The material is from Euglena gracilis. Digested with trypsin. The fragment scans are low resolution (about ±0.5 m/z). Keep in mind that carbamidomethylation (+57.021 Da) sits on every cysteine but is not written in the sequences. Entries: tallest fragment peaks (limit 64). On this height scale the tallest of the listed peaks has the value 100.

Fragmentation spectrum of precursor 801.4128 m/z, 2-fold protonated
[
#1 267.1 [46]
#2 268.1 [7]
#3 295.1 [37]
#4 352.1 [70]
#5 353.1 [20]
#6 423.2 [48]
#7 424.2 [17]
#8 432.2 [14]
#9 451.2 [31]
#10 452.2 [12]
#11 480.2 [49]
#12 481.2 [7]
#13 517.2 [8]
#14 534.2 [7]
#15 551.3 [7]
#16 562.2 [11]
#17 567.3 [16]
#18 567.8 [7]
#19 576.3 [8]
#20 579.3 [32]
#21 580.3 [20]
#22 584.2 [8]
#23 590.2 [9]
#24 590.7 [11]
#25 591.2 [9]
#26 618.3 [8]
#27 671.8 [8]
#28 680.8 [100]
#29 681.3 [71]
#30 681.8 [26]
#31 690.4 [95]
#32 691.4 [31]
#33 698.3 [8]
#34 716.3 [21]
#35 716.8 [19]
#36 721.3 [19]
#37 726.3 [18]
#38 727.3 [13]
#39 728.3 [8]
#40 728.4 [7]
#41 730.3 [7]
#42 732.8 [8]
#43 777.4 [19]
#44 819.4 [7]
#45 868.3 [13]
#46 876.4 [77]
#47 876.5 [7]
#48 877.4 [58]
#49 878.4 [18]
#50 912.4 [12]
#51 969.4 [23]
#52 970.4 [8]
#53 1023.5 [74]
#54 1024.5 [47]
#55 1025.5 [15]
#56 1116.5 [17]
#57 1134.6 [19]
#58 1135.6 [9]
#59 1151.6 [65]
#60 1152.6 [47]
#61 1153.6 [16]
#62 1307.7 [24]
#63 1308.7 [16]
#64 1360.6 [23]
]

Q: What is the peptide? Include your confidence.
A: FFGVQFGEPIWFK
Assignment confidence: 99%

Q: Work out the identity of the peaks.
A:
267.1,a2
295.1,b2
352.1,b3
353.1,b3 isotope
423.2,a4
451.2,b4
452.2,b4 isotope
480.2,y3
481.2,y3 isotope
551.3,a5
562.2,b5-17
567.3,y9-18(2+)
576.3,y4-17 or y9(2+)
579.3,b5
690.4,y5
691.4,y5 isotope
698.3,a6
726.3,b6
819.4,y6
876.4,y7
912.4,b8
1023.5,y8
1024.5,y8 isotope
1134.6,y9-17
1135.6,y9-17 isotope
1151.6,y9
1152.6,y9 isotope
1307.7,y11

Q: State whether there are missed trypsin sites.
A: No, none.

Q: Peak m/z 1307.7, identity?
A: The peak at m/z 1307.7 is assigned to y11, which represents the last 11 residues (GVQFGEPIWFK), charge 1+.

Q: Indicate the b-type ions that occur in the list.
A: b2, b3, b4, b5, b6 and b8.